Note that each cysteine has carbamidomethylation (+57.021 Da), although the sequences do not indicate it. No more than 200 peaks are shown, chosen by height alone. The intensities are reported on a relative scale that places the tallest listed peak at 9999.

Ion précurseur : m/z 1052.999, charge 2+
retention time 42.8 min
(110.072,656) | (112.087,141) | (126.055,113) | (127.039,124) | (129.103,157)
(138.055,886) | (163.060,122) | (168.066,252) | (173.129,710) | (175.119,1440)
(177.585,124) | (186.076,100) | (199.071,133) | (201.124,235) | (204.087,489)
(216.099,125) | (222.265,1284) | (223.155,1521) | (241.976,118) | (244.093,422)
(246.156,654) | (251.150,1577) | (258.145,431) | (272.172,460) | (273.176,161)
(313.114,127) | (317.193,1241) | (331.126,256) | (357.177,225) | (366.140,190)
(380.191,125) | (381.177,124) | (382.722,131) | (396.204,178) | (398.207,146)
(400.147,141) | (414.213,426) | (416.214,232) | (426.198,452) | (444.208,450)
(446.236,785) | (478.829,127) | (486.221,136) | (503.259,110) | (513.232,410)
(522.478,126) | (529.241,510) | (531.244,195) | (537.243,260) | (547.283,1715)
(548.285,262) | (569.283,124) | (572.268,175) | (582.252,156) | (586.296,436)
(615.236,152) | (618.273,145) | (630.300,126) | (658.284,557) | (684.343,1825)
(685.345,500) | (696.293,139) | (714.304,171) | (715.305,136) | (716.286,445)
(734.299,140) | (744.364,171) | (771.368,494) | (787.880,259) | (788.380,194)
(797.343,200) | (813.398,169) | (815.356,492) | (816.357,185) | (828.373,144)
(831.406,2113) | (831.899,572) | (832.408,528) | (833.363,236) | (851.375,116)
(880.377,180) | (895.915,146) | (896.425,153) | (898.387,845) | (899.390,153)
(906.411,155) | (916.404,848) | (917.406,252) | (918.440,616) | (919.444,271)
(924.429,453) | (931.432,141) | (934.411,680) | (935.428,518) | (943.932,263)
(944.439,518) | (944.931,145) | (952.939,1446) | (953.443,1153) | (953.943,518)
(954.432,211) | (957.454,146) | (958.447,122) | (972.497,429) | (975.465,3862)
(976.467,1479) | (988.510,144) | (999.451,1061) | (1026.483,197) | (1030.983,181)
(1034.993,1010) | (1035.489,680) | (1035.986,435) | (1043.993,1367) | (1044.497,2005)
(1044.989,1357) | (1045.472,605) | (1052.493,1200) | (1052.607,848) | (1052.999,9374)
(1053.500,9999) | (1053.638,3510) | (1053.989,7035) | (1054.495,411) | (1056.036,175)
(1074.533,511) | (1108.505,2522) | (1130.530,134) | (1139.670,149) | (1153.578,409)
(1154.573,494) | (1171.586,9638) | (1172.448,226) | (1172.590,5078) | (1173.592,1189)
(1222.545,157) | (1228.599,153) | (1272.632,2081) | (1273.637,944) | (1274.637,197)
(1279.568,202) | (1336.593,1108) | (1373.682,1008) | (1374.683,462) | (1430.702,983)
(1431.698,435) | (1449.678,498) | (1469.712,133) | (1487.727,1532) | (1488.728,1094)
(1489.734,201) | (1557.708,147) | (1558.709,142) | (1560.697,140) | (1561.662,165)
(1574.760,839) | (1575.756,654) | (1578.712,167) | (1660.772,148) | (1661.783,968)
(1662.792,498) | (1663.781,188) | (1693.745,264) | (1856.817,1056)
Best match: SLGGESSGGTTPVGSFHTEAAR 99%
PTMs: none
Molecular formula: C87H137N27O34
Matched intensity: 66%
Source protein: Rho guanine nucleotide exchange factor 11 (ARHGEF11, O15085)
Protein positions: 1452-1473
Protein's organism: Homo sapiens
Precursor neutral mass: 2103.983 Da
Residues the ladder does not order: S1-L2
Ion assignments: [(175.12, "y1"), (246.16, "y2"), (317.19, "y3"), (446.24, "y4"), (547.28, "y5"), (684.34, "y6"), (831.41, "y7"), (918.44, "y8"), (975.47, "y9"), (1074.53, "y10"), (1171.59, "y11"), (586.30, "y11^2+"), (1272.63, "y12"), (1373.68, "y13"), (1430.70, "y14"), (1487.73, "y15"), (744.36, "y15^2+"), (1574.76, "y16"), (787.88, "y16^2+"), (1661.78, "y17"), (895.92, "y18^2+"), (924.43, "y19^2+"), (952.94, "y20^2+"), (201.12, "b2"), (258.15, "b3"), (444.21, "b5"), (531.24, "b6"), (618.27, "b7"), (833.36, "b10"), (934.41, "b11"), (1130.53, "b13"), (813.40, "y7-H2O"), (957.45, "y9-H2O"), (1153.58, "y11-H2O"), (1469.71, "y15-H2O"), (943.93, "y20-H2O^2+"), (426.20, "b5-H2O"), (513.23, "b6-H2O"), (714.30, "b9-H2O"), (815.36, "b10-H2O"), (916.40, "b11-H2O"), (173.13, "a2"), (416.21, "a5"), (906.41, "a11"), (1043.99, "prec-H2O^2+"), (1053.00, "prec^2+"), (216.10, "int. GGT"), (244.09, "int. GGE"), (331.13, "int. GGES"), (357.18, "int. LGGE"), (110.07, "immonium H"), (112.09, "immonium R-NH3"), (548.29, "y5 isotope"), (685.35, "y6 isotope"), (715.31, "b9-H2O isotope"), (788.38, "y16^2+ isotope"), (816.36, "b10-H2O isotope"), (832.41, "y7 isotope"), (917.41, "b11-H2O isotope"), (919.44, "y8 isotope"), (944.44, "y20-H2O^2+ isotope"), (953.44, "y20^2+ isotope"), (953.94, "y20^2+ 2nd isotope"), (976.47, "y9 isotope"), (1044.50, "prec-H2O^2+ isotope"), (1053.50, "prec^2+ isotope"), (1154.57, "y11-H2O isotope"), (1172.59, "y11 isotope"), (1173.59, "y11 2nd isotope"), (1273.64, "y12 isotope"), (1274.64, "y12 2nd isotope"), (1374.68, "y13 isotope"), (1431.70, "y14 isotope"), (1488.73, "y15 isotope"), (1489.73, "y15 2nd isotope"), (1575.76, "y16 isotope"), (1662.79, "y17 isotope")]

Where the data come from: The biological material was derived from Homo sapiens. Conditions of this sample: material: bladder tissue; method: LC-MS/MS, Q Exactive HF. Digestion protease: trypsin. Fragmentation = HCD.